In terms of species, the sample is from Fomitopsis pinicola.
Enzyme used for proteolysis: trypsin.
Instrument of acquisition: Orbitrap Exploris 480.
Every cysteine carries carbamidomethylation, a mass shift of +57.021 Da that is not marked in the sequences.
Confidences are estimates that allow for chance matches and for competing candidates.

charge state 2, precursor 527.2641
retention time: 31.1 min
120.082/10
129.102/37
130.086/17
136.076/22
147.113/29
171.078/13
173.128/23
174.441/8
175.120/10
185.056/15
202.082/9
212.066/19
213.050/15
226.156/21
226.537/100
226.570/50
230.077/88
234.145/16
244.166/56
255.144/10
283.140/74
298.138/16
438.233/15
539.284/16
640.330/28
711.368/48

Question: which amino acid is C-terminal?
Residue: lysine (K).

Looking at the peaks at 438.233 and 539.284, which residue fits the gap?
The gap is 101.051, which matches threonine (T), residue mass 101.048.

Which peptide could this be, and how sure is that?
DNIATTGFSK
How sure: very strong, 99%

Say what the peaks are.
147.113 y1, 234.145 y2, 438.233 y4, 539.284 y5, 640.330 y6, 711.368 y7, 230.077 b2, 129.102 y1-H2O, 130.086 y1-NH3, 212.066 b2-H2O, 213.050 b2-NH3, 202.082 a2, 120.082 imm(F)

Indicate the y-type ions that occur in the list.
y1, y2, y4, y5, y6 and y7.

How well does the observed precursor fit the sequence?
Computed m/z 527.2642, giving -0.2 ppm error.